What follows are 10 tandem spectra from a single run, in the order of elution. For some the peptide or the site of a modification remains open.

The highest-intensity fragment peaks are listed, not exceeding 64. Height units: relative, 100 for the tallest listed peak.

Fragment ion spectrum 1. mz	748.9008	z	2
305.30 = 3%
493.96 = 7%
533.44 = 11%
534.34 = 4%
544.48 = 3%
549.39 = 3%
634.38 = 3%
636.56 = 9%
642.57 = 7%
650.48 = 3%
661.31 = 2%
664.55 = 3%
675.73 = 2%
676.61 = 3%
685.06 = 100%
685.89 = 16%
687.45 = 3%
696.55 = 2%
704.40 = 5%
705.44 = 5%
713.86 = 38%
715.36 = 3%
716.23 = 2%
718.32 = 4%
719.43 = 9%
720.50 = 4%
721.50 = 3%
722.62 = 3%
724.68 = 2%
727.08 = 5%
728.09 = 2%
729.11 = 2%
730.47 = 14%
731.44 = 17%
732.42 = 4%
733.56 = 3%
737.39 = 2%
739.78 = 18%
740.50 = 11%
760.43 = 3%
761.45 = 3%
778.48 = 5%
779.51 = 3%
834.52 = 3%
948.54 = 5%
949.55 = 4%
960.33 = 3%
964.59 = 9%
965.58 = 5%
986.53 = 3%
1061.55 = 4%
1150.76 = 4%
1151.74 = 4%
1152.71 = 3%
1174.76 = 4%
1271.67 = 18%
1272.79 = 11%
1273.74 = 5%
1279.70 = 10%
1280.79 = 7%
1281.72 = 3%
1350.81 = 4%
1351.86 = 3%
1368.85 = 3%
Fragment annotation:
533.44 → y5
719.43 → y7 +AD
834.52 → y8 +N[+0.9840]
948.54 → y9 +N
1061.55 → y10 +L
1174.76 → y11 +L
1271.67 → y12 +P
636.56 → y12²⁺
1368.85 → y13 +P
685.06 → y13²⁺
549.39 → b5
778.48 → b7 +NN[+0.9840]
964.59 → b9 +AD
1150.76 → b11 +SV
1279.70 → b12 +Q[+0.9840]
305.30 → b3-H2O
760.43 → b7-H2O
739.78 → parent-H2O²⁺
534.34 → y5 M+1
720.50 → y7 M+1
779.51 → b7 M+1
949.55 → y9 M+1
965.58 → b9 M+1
1272.79 → y12 M+1
1280.79 → b12 M+1
Proposed sequence: KPPLLNN[+0.9840]ADSVQ[+0.9840]AK (probable, 90%); alternatively KPPLLN[+0.9840]NADSVQ[+0.9840]AK (outside chance, 10%)
Localization is not certain.
Molecular formula: C65H109N17O23

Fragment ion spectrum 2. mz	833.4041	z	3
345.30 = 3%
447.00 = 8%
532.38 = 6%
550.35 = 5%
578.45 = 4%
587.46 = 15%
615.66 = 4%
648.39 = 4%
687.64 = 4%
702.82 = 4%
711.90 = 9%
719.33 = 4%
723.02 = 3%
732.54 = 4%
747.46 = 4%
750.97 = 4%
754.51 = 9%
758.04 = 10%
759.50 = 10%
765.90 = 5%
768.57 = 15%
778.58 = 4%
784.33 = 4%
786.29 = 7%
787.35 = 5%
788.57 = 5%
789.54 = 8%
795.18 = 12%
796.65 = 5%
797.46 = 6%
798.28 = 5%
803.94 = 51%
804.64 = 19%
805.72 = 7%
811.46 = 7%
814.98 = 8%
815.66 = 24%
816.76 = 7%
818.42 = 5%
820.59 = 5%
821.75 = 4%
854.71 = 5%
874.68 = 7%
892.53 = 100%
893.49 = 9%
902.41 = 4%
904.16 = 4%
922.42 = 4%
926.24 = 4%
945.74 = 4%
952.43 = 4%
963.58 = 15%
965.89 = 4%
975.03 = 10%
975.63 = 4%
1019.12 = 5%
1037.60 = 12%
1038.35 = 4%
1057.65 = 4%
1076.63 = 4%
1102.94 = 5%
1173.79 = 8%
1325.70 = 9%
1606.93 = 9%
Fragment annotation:
648.39 → y6
892.53 → y8 +PM[+15.9949]
447.00 → y8²⁺
963.58 → y9 +A
1076.63 → y10 +L
1173.79 → y11 +P
587.46 → y11²⁺
975.03 → y19²⁺
550.35 → b5
1325.70 → b13
711.90 → b14²⁺ +P
768.57 → b15²⁺ +L
1606.93 → b16 +A
803.94 → b16²⁺
926.24 → b18²⁺ +PM[+15.9949]
814.98 → y16-H2O²⁺
532.38 → b5-H2O
795.18 → b16-H2O²⁺
759.50 → y15²⁺ or b15-H2O²⁺
893.49 → y8 M+1
Proposed sequence: YLSSVSSQETQ[+0.9840]GGPLAPM[+15.9949]TGTIEK (favoured, 65%); alternatively YLSSVSSQ[+0.9840]ETQGGPLAPM[+15.9949]TGTIEK (outside chance, 20%)
Localization is not certain.

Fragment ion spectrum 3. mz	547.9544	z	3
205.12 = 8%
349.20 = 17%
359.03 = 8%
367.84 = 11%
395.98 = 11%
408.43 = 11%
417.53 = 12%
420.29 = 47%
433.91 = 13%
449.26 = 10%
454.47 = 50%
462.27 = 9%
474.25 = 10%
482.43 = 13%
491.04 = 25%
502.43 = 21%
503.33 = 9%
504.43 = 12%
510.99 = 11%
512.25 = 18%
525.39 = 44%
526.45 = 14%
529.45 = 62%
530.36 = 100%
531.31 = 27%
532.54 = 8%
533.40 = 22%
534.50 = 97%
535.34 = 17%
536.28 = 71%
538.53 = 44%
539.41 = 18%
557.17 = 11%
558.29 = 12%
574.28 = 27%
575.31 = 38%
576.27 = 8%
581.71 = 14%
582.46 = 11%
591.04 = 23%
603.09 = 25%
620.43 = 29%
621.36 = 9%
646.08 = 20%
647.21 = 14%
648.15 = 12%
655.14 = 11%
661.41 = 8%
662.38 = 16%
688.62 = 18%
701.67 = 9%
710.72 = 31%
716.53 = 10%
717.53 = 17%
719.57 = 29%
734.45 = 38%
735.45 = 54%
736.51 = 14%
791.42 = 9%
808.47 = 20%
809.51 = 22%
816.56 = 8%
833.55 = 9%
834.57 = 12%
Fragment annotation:
349.20 → y3 +TTK
420.29 → y4 +A
533.40 → y5 +I
620.43 → y6 +S
734.45 → y7 +N
367.84 → y7²⁺
833.55 → y8 +V
417.53 → y8²⁺
491.04 → y9²⁺ +F
534.50 → y10²⁺ +S
591.04 → y11²⁺ +I
655.14 → y12²⁺ +Q
719.57 → y13²⁺ +Q[+0.9840]
205.12 → b2 +GF
462.27 → b4 +Q[+0.9840]Q
575.31 → b5 +I
662.38 → b6 +S
809.51 → b7 +F
359.03 → y7-H2O²⁺
816.56 → y8-NH3
558.29 → b5-NH3
791.42 → b7-H2O
576.27 → b5 M+1
621.36 → y6 M+1
Proposed sequence: GFQ[+0.9840]QISFVNSIATTK (uncertain, 60%); alternatively GFQQ[+0.9840]ISFVNSIATTK (uncertain, 40%)
Localization is not certain.

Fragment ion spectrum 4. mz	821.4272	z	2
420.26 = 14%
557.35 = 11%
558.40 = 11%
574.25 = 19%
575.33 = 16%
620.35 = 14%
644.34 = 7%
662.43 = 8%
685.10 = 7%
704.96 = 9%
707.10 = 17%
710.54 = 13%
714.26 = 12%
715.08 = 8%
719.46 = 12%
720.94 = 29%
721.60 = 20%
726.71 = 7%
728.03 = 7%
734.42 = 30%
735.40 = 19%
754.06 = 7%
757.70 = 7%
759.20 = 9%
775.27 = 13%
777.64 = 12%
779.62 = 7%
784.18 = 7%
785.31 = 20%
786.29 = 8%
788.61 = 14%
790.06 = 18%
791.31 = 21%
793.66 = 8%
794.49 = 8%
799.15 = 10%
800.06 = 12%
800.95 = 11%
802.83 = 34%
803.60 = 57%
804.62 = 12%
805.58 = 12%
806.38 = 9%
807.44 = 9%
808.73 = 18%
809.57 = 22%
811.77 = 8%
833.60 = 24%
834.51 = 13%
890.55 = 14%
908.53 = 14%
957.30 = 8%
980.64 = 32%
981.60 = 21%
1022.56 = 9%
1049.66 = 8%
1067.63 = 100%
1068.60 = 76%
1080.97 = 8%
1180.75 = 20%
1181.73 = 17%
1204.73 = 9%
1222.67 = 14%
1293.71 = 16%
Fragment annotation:
420.26 → y4
620.35 → y6 +SI
734.42 → y7 +N
833.60 → y8 +V
980.64 → y9 +F
1067.63 → y10 +S
1180.75 → y11 +I
719.46 → y13²⁺ +Q[+0.9840]Q
575.33 → b5
662.43 → b6 +S
809.57 → b7 +F
908.53 → b8 +V
1022.56 → b9 +N
1222.67 → b11 +SI
1293.71 → b12 +A
1049.66 → y10-H2O
784.18 → y14-H2O²⁺
557.35 → b5-H2O
558.40 → b5-NH3
644.34 → b6-H2O
890.55 → b8-H2O
1204.73 → b11-H2O
834.51 → y8 M+1
981.60 → y9 M+1
1068.60 → y10 M+1
1181.73 → y11 M+1
Proposed sequence: GFQ[+0.9840]QISFVNSIATTK (uncertain, 60%); alternatively GFQQ[+0.9840]ISFVNSIATTK (outside chance, 35%)
Localization is not certain.

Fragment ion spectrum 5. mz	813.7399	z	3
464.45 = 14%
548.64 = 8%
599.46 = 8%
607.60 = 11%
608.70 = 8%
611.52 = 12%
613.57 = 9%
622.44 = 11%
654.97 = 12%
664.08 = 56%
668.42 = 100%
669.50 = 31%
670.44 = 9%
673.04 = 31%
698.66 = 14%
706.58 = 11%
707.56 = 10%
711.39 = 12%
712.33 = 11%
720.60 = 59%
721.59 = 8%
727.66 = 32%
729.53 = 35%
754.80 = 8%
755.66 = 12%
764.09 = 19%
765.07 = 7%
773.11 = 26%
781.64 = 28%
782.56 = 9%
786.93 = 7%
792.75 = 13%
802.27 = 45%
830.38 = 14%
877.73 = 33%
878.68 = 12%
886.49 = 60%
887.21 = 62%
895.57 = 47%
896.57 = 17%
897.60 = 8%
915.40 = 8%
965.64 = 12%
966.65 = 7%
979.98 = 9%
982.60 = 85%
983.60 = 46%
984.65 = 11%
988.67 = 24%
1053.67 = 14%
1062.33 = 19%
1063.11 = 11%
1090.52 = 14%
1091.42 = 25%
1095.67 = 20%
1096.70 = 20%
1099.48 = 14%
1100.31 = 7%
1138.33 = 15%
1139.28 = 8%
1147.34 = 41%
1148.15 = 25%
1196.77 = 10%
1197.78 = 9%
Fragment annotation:
464.45 → y4
611.52 → y5 +M[+15.9949]
668.42 → y6 +G
781.64 → y7 +L
895.57 → y8 +N
982.60 → y9 +S
1095.67 → y10 +I
1196.77 → y11 +T
622.44 → b11²⁺
673.04 → b12²⁺ +T
729.53 → b13²⁺ +I
773.11 → b14²⁺ +S
886.49 → b16²⁺ +NL
915.40 → b17²⁺ +G
988.67 → b18²⁺ +M[+15.9949]
1062.33 → b19²⁺ +F
1147.34 → b21²⁺ +GI
720.60 → b13-H2O²⁺
764.09 → b14-H2O²⁺
1090.52 → b20²⁺ or y20-H2O²⁺
669.50 → y6 M+1
782.56 → y7 M+1
896.57 → y8 M+1
983.60 → y9 M+1
1197.78 → y11 M+1
Proposed sequence: LQPHEFQ[+0.9840]GGTFTISNLGM[+15.9949]FGIK (uncertain, 60%); alternatively LQ[+0.9840]PHEFQGGTFTISNLGM[+15.9949]FGIK (outside chance, 20%)
Localization is not certain.

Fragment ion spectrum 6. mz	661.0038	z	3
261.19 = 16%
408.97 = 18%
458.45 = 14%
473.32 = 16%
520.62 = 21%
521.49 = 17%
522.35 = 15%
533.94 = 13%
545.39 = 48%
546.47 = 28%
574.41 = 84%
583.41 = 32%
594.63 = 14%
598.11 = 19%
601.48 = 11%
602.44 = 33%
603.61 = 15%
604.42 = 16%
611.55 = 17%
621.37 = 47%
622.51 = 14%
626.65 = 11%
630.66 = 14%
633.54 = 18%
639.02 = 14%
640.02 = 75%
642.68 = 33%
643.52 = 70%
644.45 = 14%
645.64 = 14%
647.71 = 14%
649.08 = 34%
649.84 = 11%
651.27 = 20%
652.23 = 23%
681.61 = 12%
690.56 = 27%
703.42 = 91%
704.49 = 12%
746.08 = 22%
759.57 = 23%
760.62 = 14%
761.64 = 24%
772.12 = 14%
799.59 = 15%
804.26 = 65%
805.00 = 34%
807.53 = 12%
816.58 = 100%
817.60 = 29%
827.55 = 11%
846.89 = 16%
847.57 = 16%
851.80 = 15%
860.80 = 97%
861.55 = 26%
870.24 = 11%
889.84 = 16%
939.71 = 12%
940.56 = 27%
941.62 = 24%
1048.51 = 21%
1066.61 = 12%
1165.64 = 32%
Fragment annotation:
261.19 → y2 +NK
473.32 → y4 +VL
602.44 → y5 +Q[+0.9840]
703.42 → y6 +T
816.58 → y7 +I
408.97 → y7²⁺
458.45 → y8²⁺ +V
860.80 → y16²⁺
621.37 → b5
807.53 → b7 +GE
1066.61 → b10 +GDS
533.94 → b10²⁺
1165.64 → b11 +V
583.41 → b11²⁺
640.02 → b12²⁺ +I
690.56 → b13²⁺ +T
804.26 → b15²⁺ +Q[+0.9840]V
1048.51 → b10-H2O
574.41 → b11-H2O²⁺
746.08 → b14-H2O²⁺
603.61 → y5 M+1
622.51 → b5 M+1
704.49 → y6 M+1
817.60 → y7 M+1
Proposed sequence: NM[+15.9949]FLVGEGDSVITQ[+0.9840]VLNK (probable, 95%)
Molecular formula: C86H141N21O30S

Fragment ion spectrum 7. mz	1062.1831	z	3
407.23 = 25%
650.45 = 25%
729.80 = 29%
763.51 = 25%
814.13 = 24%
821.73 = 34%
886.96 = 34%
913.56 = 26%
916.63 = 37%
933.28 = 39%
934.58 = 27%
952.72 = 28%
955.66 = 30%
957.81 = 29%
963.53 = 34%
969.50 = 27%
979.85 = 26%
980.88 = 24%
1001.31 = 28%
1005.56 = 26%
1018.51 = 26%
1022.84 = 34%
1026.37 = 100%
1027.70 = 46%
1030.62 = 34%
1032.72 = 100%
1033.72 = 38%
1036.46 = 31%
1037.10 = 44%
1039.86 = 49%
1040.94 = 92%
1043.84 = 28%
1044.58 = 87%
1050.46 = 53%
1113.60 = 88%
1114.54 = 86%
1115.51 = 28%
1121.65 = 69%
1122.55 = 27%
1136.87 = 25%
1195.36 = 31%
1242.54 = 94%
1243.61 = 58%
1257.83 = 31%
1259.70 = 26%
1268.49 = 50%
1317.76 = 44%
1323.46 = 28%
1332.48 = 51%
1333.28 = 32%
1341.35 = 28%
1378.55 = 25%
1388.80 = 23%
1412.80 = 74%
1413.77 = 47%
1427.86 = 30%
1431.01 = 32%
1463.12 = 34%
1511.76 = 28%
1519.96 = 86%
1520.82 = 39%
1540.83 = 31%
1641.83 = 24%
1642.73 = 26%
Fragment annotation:
650.45 → y5
1026.37 → y8 +NDF
1113.60 → y9 +S
1242.54 → y10 +E
1412.80 → y12 +GL
1540.83 → y13 +Q
1641.83 → y14 +T
821.73 → y14²⁺
934.58 → y16²⁺ +LL
1032.72 → y18²⁺ +PV
1257.83 → y22²⁺
1378.55 → y24²⁺ +LQ
1121.65 → b10
1317.76 → b12 +PV
1431.01 → b13 +L
886.96 → b16²⁺ +LTQ
1036.46 → b19²⁺ +GLE
1268.49 → b23²⁺
1463.12 → b26²⁺ +EM[+15.9949]L
1519.96 → b27²⁺ +N
763.51 → b14-H2O²⁺
814.13 → b15-H2O²⁺
1122.55 → b10 M+1
1243.61 → y10 M+1
1413.77 → y12 M+1
1642.73 → y14 M+1
Proposed sequence: GKEDLQTN[+0.9840]SFPVLLTQGLESNDFEM[+15.9949]LNK (uncertain, 45%); alternatively GKEDLQ[+0.9840]TNSFPVLLTQGLESNDFEM[+15.9949]LNK (outside chance, 35%)
Localization is not certain.

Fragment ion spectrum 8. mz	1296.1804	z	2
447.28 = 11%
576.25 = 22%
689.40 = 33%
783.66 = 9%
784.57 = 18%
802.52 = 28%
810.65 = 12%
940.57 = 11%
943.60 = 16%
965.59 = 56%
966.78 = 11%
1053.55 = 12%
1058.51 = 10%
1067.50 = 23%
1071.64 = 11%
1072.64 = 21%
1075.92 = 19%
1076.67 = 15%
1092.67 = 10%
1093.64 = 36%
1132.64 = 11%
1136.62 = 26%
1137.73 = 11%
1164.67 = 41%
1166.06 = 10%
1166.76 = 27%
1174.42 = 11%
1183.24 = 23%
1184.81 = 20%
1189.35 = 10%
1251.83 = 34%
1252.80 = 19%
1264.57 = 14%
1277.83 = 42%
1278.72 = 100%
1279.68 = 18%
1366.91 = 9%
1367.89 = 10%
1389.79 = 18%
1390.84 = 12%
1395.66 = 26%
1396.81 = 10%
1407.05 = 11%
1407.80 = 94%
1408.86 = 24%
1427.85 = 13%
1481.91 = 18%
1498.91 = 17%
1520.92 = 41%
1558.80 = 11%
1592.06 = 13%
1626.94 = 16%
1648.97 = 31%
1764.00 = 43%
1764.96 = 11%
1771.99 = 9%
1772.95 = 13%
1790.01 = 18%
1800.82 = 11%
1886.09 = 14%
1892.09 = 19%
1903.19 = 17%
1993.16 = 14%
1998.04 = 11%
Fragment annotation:
447.28 → y4
576.25 → y5 +Q[+0.9840]
689.40 → y6 +L
802.52 → y7 +L
965.59 → y8 +Y
1093.64 → y9 +Q
1164.67 → y10 +A
1278.72 → y11 +N
1407.80 → y12 +Q[+0.9840]
1520.92 → y13 +I
1648.97 → y14 +Q
1764.00 → y15 +D
1892.09 → y16 +Q
1993.16 → y17 +T
1132.64 → y20²⁺ +ITG
1183.24 → y21²⁺ +T
943.60 → b9
1071.64 → b10 +Q
1184.81 → b11 +I
1427.85 → b13 +Q[+0.9840]N
1498.91 → b14 +A
1626.94 → b15 +Q
1790.01 → b16 +Y
1903.19 → b17 +L
784.57 → y7-H2O
1076.67 → y9-NH3
1389.79 → y12-H2O
810.65 → b8-H2O
1053.55 → b10-H2O
1166.76 → b11-H2O
1771.99 → b16-H2O
1772.95 → b16-NH3
1886.09 → b17-NH3
1998.04 → b18-H2O
966.78 → y8 M+1
1279.68 → y11 M+1
1390.84 → y12-H2O M+1
1408.86 → y12 M+1
1764.96 → y15 M+1
Proposed sequence: IITITGTQDQIQ[+0.9840]NAQYLLQ[+0.9840]NSVK (uncertain, 55%); alternatively IITITGTQDQIQ[+0.9840]NAQYLLQN[+0.9840]SVK (outside chance, 20%); alternatively IITITGTQDQIQN[+0.9840]AQYLLQ[+0.9840]NSVK (outside chance, 15%); alternatively IITITGTQDQIQN[+0.9840]AQYLLQN[+0.9840]SVK (outside chance, 5%)
Localization is not certain.

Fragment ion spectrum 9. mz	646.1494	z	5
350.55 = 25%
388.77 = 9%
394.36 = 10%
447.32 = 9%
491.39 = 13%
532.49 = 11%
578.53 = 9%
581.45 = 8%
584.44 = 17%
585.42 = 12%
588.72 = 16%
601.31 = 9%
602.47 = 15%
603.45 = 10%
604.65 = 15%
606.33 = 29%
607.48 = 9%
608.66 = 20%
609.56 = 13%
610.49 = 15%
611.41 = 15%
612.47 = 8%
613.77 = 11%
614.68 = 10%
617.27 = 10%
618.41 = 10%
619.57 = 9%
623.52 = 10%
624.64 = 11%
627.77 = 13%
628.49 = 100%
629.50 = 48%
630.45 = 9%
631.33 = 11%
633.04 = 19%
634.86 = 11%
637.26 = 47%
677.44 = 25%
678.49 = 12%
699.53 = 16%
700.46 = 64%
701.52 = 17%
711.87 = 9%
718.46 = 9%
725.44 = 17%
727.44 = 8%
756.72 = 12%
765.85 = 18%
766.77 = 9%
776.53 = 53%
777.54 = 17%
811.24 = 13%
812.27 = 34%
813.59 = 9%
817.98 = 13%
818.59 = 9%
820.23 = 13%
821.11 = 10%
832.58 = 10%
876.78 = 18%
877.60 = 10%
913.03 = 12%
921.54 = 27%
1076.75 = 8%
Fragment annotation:
700.46 → y6
813.59 → y7 +I
677.44 → b8
776.53 → b9 +V
678.49 → b8 M+1
701.52 → y6 M+1
777.54 → b9 M+1
Proposed sequence: VAPAPAAVVPPTGPGM[+15.9949]APVPTGVFTDIPISN[+0.9840]IR (favoured, 70%); alternatively VAPAPAAVVPPTGP[+15.9949]GMAPVPTGVFTDIPISN[+0.9840]IR (outside chance, 5%)
Localization is not certain.

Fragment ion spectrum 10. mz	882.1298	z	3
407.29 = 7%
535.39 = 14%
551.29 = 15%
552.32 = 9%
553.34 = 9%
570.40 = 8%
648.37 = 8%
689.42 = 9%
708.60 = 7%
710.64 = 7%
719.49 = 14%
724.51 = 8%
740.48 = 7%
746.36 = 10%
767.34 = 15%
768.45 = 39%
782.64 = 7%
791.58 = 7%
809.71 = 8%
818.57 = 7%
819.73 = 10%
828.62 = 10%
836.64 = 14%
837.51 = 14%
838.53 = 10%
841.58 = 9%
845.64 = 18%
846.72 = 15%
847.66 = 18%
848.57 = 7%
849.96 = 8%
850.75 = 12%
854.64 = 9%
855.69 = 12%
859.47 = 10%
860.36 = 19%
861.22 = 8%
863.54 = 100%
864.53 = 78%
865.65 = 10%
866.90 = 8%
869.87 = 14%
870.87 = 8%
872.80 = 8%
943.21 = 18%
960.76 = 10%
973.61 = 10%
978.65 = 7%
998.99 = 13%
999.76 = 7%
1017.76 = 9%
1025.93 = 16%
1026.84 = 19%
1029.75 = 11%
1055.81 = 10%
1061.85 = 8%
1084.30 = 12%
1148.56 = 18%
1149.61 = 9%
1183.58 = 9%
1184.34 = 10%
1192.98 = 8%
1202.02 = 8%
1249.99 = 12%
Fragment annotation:
407.29 → y3 +M[+15.9949]LK
535.39 → y4 +Q
648.37 → y5 +L
719.49 → y6 +A
847.66 → y7 +Q
960.76 → y8 +L
1061.85 → y9 +T
1148.56 → y10 +S
836.64 → y15²⁺
943.21 → y17²⁺ +VN
978.65 → y18²⁺ +A
1202.02 → y22²⁺
689.42 → b6
859.47 → b8 +AV
973.61 → b9 +N
998.99 → b19²⁺
1055.81 → b20²⁺ +L
570.40 → b5-H2O
1184.34 → b22-H2O²⁺
848.57 → y7 M+1
1149.61 → y10 M+1
Proposed sequence: EISQ[+0.9840]ETAVNPVDIVSTLQALQM[+15.9949]LK (probable, 90%)
Molecular formula: C114H194N28O41S

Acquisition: Species of origin: Homo sapiens. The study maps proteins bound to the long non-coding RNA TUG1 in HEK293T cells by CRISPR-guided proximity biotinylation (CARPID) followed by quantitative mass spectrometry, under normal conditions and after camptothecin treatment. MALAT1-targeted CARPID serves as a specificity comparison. CARPID: dCasRx-guided biotin ligase labelling of lncRNA-proximal proteins in HEK293T cells, streptavidin enrichment of biotinylated proteins, digestion and quantitative LC-MS/MS. Recorded for this sample: strain: HEK293T; material: cells; treatment: bait: MALAT1-targeting guide RNA; method: CARPID proximity labelling, LC-MS/MS. Proteolysis: trypsin. Expect fragment mass errors of up to 0.5 m/z.